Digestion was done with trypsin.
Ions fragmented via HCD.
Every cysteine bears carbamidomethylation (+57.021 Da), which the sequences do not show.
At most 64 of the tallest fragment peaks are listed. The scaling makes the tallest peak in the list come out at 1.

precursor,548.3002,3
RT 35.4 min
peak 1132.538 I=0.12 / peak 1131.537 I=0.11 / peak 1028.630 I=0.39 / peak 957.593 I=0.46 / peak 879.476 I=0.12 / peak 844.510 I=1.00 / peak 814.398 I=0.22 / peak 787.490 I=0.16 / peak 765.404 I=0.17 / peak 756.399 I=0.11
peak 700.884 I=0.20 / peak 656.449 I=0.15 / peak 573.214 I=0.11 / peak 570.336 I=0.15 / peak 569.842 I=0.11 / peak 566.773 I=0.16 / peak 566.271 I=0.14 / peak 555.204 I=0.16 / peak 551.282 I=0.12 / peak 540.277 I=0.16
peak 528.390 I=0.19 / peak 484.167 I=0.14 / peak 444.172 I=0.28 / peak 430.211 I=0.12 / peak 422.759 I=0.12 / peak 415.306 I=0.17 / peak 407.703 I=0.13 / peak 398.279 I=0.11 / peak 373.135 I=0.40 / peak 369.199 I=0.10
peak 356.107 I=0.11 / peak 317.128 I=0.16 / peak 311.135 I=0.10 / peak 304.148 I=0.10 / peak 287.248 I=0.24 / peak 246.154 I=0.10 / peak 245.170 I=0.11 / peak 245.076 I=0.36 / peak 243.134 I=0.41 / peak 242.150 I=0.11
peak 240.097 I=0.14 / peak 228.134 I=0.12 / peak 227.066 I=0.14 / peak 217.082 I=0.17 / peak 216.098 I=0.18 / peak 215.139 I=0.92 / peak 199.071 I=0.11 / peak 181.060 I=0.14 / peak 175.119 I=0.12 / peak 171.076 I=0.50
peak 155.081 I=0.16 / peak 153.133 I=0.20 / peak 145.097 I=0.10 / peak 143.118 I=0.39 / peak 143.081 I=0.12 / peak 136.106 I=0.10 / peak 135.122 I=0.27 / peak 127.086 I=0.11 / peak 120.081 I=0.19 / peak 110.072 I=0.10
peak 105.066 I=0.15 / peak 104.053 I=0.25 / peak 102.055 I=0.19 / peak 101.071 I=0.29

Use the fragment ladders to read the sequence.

Neutral mass 1641.879 Da (precursor m/z 548.3002, 3+).

Here is the y series, read from the C-terminus and starting from water plus a proton (19.018):
y1 153.133: +134.115 = K(+6.02)
y2 287.248: +134.115 = K(+6.02)
y3 415.306: +128.058 = Q
y4 528.390: +113.084 = L/I
y5 656.449: +128.059 = Q
y6 787.490: +131.041 = M
y7 844.510: +57.020 = G
y8 957.593: +113.083 = L/I
y9 1028.630: +71.037 = A
From the last y ion to the intact peptide (MH+): 614.26 = unidentified residues

Result: [614.26]ALGMQLQK[Label:13C(6)]K[Label:13C(6)], incomplete where a mass is shown. L stands for leucine or isoleucine, which have the same mass.

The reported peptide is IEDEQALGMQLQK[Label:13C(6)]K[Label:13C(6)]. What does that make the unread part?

IEDEQ weighs 614.255, for the gap of 614.26.
Total: 1641.880 Da calculated, 1641.879 Da from the precursor.

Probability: 0.99
Labelled peaks:
* 844.510 = y7+
* 215.139 = a2+
* 957.593 = y8+
* 243.134 = b2+
* 373.135 = int. DEQ
* 1028.630 = y9+
* 245.076 = int. ED
* 101.071 = immonium Q
* 444.172 = int. DEQA
* 135.122 = y1-H2O+
* 104.053 = immonium M
* 287.248 = y2+
* 153.133 = y1+
* 700.884 = y12++
* 528.390 = y4+
* 102.055 = immonium E
* 217.082 = int. ED-CO
* 765.404 = y13++
* 415.306 = y3+
* 317.128 = int. GMQ
* 787.490 = y6+
* 570.336 = y10-NH3++
* 656.449 = y5+
* 227.066 = int. ED-H2O
* 430.211 = int. LGMQ
* 422.759 = y7++
* 242.150 = int. QL
* 756.399 = y13-H2O++
* 398.279 = y3-NH3+
* 136.106 = y1-NH3+